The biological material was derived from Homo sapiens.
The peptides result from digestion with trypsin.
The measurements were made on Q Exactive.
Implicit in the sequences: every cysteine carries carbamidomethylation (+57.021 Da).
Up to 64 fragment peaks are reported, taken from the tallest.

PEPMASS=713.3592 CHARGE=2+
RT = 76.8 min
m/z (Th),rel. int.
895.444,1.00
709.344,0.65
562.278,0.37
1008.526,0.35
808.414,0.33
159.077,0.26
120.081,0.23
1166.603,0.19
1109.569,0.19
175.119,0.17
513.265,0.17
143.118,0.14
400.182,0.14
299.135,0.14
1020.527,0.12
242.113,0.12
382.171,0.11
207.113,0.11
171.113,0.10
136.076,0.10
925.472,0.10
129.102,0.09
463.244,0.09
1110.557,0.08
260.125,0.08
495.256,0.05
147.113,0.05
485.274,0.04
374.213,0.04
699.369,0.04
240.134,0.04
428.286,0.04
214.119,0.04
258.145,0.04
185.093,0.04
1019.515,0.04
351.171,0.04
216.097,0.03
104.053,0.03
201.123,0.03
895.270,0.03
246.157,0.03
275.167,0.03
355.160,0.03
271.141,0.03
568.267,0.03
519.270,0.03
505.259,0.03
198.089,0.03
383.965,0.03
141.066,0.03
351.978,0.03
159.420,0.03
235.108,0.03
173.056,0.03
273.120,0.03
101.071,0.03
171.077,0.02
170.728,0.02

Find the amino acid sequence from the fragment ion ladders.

The precursor has m/z 713.3592 and charge 2+, which gives a neutral mass of 1424.704 Da.

y series | from C-terminus | start H2O + H+ (19.018):
y1 175.119: +156.101 = R
y2 246.157: +71.038 = A
y3 374.213: +128.056 = Q
y4 505.259: +131.046 = M
y5 562.278: +57.019 = G
y6 709.344: +147.066 = F
y7 808.414: +99.070 = V
y8 895.444: +87.030 = S
y9 1008.526: +113.082 = L/I
y10 1109.569: +101.043 = T
y11 1166.603: +57.034 = G
The gap from the last y ion to the whole peptide (MH+) is 259.11, which corresponds to a gap that may be C(+57.02) + V, or M + Q (this step gives no order)

From the N-terminus, the b series, with one proton (1.007) as its origin:
b2 159.077: +158.070 = a gap that may be A + S, or G + T (this step gives no order)
b3 260.125: +101.048 = T

What the steps support is [158.070 Da]TGTLSVFGMQAR; they leave the rest open. Any L could be I.

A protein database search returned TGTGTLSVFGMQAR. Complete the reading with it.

TG weighs 158.069, for the gap of 158.070.
Calculated mass 1424.708 Da; observed 1424.704 Da.

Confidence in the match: 99%
Matched peaks: y1 at 175.12; y2 at 246.16; y3 at 374.21; y4 at 505.26; y5 at 562.28; y6 at 709.34; y7 at 808.41; y8 at 895.44; y9 at 1008.53; y10 at 1109.57; y11 at 1166.60; b2 at 159.08; b3 at 260.13; b2-H2O at 141.07; b3-H2O at 242.11; b4-H2O at 299.14; b5-H2O at 400.18; b6-H2O at 513.27; b8-H2O at 699.37; int. GTG-H2O at 198.09; int. LS at 201.12; int. GTG at 216.10; Imm-Q at 101.07; Imm-M at 104.05; Imm-F at 120.08